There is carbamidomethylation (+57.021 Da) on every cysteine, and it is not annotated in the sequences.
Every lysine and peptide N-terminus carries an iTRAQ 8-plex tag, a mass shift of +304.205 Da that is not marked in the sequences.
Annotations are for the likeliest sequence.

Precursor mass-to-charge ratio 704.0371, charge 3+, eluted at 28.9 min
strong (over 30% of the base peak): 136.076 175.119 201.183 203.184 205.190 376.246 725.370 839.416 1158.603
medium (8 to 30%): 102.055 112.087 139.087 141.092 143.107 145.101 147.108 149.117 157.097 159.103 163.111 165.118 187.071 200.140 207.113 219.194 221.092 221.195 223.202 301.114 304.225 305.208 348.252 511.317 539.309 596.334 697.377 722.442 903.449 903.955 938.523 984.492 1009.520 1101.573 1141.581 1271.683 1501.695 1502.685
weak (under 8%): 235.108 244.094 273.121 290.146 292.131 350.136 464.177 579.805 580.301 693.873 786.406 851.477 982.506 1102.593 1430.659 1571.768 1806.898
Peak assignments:
b1: 376.246
immonium Y: 136.076
y1: 175.119
y7: 1158.603
b5: 839.416
b4: 725.370
b2: 539.309
b3: 596.334
y5: 938.523
int. GE: 187.071
a2: 511.317
int. GEN: 301.114
y6: 1101.573
immonium E: 102.055
int. YG: 221.092
y7-NH3: 1141.581
a4: 697.377
immonium R-NH3: 112.087
a1: 348.252
y8: 1271.683
y3: 722.442
b7: 1009.520
int. YGEN: 464.177
y2: 290.146
y4: 851.477
y11: 1571.768
y2-NH3: 273.121
y11++: 786.406
y7++: 579.805
Best candidate: AYGENIGYSEKDR (prob. 99%)
Modifications: only the fixed ones; Molecular formula: C78[13C]14H144N24[15N]2O30; Calculated mass: 2109.0952 Da; Measured neutral mass: 2109.089 Da

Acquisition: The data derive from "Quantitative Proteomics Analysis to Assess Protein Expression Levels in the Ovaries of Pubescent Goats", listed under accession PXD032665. Species sampled: Capra hircus. Conditions of this sample: strain: Anhui white goat; material: ovary; itraq mix: prepubertal and pubertal ovaries. The sample was digested using trypsin. MS instrument: Q Exactive HF.